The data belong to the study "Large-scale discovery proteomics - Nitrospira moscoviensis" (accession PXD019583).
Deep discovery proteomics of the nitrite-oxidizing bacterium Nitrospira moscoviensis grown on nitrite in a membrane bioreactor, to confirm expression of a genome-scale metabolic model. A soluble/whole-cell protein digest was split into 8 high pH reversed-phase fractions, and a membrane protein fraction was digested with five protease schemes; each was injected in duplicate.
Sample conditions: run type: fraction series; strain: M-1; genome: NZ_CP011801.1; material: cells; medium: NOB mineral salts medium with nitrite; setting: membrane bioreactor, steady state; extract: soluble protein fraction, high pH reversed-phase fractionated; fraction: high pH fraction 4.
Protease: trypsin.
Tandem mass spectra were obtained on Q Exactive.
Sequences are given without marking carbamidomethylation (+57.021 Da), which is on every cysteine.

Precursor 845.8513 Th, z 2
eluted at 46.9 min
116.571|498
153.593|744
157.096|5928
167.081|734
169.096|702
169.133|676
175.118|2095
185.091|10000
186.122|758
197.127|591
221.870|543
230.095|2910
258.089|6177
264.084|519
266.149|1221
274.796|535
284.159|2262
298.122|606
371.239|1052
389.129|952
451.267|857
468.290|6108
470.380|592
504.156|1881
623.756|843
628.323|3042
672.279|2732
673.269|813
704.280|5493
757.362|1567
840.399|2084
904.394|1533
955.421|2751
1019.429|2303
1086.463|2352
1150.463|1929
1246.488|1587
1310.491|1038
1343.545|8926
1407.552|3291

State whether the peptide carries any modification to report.
Yes, modified as follows: oxidation on M8.

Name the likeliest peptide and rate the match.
{"SPVPCMDM[+15.9949]ECPPVR": "99%"}

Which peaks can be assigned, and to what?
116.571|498 unassigned
153.593|744 unassigned
157.096|5928 a2
167.081|734 b2-H2O
169.096|702 unassigned
169.133|676 internal-PV-CO
175.118|2095 y1
185.091|10000 b2
186.122|758 unassigned
197.127|591 internal-PV
221.870|543 unassigned
230.095|2910 internal-PC-CO
258.089|6177 internal-PC
264.084|519 unassigned
266.149|1221 b3-H2O
274.796|535 unassigned
284.159|2262 b3
298.122|606 unassigned
371.239|1052 y3
389.129|952 internal-PCM
451.267|857 y4-NH3
468.290|6108 y4
470.380|592 unassigned
504.156|1881 internal-PCMD
623.756|843 unassigned
628.323|3042 y5
672.279|2732 b6
673.269|813 unassigned
704.280|5493 y11 2+
757.362|1567 y6
840.399|2084 y7-CH4SO
904.394|1533 y7
955.421|2751 y8-CH4SO
1019.429|2303 y8
1086.463|2352 y9-CH4SO
1150.463|1929 y9
1246.488|1587 y10-CH4SO
1310.491|1038 y10
1343.545|8926 y11-CH4SO
1407.552|3291 y11

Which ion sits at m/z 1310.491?
m/z 1310.491 corresponds to y10, i.e. the last 10 residues (CMDMECPPVR), charge 1+.

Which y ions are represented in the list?
y1, y3, y4, y5, y6, y7, y8, y9, y10 and y11.

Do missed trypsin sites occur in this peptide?
Missed cleavages: none.